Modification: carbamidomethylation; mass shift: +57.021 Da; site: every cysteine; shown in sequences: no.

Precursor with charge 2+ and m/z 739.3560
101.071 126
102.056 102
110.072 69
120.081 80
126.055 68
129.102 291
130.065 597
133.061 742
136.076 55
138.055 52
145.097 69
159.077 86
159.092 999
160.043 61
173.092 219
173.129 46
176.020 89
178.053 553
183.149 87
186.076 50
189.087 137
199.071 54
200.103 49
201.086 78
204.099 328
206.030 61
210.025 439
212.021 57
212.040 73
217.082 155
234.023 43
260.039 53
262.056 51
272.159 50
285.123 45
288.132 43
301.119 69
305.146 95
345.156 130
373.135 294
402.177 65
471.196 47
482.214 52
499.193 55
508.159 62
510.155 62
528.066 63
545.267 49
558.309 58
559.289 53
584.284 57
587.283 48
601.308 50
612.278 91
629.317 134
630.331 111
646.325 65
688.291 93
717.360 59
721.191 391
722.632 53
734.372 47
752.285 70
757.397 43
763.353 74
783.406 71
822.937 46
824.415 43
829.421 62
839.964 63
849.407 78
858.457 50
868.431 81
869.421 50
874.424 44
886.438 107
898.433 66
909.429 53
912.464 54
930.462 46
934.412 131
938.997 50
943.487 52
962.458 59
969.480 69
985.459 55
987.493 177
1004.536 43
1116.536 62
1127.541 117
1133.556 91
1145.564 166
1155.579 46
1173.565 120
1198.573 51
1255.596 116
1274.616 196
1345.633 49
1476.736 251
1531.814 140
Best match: TGWGNLKETWTAN [high, 99%]
Mods: none
Precursor error: -1.6 ppm
Share of listed intensity explained: 35%
Protein: Prothrombin (F2, P00734)
Protein's organism: Homo sapiens
Measured neutral mass: 1476.697 Da
Order taken from the database: T1-G2, N5-L6
Assignments:
- immonium E, 102.056
- y1, 133.061
- b2, 159.077
- immonium W, 159.092
- y2, 204.099
- y3, 305.146
- b3, 345.156
- b4, 402.177
- b5-17, 499.193
- b10^2, 587.283
- a6, 601.308
- b6-17, 612.278
- b6, 629.317
- b7, 757.397
- y7, 849.407
- b8-18, 868.431
- b8-17, 869.421
- b8, 886.438
- b9-18, 969.480
- b9, 987.493
- y10-17, 1116.536
- y10, 1133.556
- b10-18, 1155.579
- b10, 1173.565
- b11, 1274.616
- b12, 1345.633

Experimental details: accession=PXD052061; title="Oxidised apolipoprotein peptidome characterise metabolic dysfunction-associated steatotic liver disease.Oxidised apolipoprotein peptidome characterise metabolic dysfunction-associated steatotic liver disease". Sample from Homo sapiens. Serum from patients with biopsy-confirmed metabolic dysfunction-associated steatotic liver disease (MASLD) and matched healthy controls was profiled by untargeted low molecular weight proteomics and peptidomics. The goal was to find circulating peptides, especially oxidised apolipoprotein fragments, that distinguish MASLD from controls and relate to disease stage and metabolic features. Recorded for this sample: material: serum. Digestion enzyme: none used. Acquisition instrument: Q Exactive.